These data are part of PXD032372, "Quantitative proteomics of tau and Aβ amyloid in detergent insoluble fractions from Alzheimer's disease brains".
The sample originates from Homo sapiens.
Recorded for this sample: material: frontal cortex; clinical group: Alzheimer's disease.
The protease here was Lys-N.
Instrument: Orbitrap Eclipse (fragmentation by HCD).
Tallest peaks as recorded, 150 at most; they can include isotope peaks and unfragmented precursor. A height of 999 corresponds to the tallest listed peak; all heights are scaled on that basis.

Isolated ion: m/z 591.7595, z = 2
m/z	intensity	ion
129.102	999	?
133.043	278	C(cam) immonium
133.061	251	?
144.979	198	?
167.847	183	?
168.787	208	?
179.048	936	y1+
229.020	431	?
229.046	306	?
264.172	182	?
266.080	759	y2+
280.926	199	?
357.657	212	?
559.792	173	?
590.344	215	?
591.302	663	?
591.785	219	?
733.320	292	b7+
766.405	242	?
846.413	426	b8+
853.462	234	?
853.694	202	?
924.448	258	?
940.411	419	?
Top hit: KAEM(ox)DAAIASC(cam)
Probability correct: 90%
Formula: C46H79N13O19S2; Monoisotopic mass: 1181.5057 Da; Error: -1.0 ppm; Matched intensity: 32%; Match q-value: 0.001; Order not fixed by the main ion series: K1-A7